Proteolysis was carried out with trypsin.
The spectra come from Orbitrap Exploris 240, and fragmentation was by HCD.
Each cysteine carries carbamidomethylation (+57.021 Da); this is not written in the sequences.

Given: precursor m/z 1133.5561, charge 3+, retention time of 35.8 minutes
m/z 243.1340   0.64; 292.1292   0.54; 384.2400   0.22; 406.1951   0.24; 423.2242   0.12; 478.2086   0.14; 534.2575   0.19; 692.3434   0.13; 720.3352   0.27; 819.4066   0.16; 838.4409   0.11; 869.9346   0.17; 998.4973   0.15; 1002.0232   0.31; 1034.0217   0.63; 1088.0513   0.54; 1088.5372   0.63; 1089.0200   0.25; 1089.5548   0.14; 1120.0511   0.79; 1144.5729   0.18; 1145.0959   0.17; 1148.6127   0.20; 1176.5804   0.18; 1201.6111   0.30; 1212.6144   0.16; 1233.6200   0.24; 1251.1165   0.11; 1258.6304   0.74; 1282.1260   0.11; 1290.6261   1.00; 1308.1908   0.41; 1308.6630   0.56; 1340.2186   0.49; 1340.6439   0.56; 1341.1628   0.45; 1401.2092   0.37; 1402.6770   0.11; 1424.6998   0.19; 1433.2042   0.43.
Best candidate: LEYQWVNNIGDAGTVGTRPDNGM(ox)LSLGVSYR (0.90)
Elemental formula: C147H228N42O49S | Calculated monoisotopic mass: 3397.6361 Da
Fragment annotation: b2 (243.1340); YQ internal (292.1292); b3 (406.1951); YQW internal (478.2086); b4 (534.2575); a5 (692.3434); b5 (720.3352); b6 (819.4066); y16 2+ (869.9346); y19 2+ (998.4973); y20-CH4SO 2+ (1002.0232); y20 2+ (1034.0217); y22-CH4SO 2+ (1088.0513); y22 2+ (1120.0511); y11-CH4SO (1148.6127); y23 2+ (1176.5804); y24-CH4SO 2+ (1201.6111); y11 (1212.6144); y24 2+ (1233.6200); y25-CH4SO 2+ (1258.6304); y25-NH3 2+ (1282.1260); y25 2+ (1290.6261); y27-CH4SO 2+ (1401.2092); y13 (1424.6998); y27 2+ (1433.2042)